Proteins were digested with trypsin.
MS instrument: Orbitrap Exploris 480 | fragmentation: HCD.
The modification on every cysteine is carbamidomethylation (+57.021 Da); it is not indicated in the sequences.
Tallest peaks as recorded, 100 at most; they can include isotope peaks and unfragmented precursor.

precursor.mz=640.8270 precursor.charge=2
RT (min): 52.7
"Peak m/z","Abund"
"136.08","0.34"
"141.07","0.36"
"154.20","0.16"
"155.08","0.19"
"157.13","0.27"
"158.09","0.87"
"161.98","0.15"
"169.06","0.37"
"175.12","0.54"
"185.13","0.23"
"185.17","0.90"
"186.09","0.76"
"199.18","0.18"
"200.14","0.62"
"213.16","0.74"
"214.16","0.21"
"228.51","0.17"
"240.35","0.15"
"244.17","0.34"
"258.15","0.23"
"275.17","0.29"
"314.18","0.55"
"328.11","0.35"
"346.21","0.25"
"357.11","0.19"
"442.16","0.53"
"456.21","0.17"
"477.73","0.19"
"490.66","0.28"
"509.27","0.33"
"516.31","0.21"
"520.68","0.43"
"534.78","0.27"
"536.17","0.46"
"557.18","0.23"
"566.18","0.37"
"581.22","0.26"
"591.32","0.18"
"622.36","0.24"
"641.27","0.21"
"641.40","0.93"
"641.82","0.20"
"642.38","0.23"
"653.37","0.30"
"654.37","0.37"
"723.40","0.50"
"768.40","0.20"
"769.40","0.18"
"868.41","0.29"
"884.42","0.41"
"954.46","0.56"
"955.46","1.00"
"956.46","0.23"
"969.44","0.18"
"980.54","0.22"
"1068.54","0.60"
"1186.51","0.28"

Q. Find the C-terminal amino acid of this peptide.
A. That is lysine (K).

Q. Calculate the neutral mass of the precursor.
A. That works out to 1279.639 Da: (m/z − 1.00728) × 2.

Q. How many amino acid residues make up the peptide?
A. 13 residues.

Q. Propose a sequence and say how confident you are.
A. NADGSLTLYAGAK [99%]

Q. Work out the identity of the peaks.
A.
136.08: imm Y
158.09: a2
169.06: b2-NH3
186.09: b2
200.14: y2-H2O
258.15: y3-NH3
275.17: y3
346.21: y4
509.27: y5
622.36: y6
723.40: y7
980.54: y10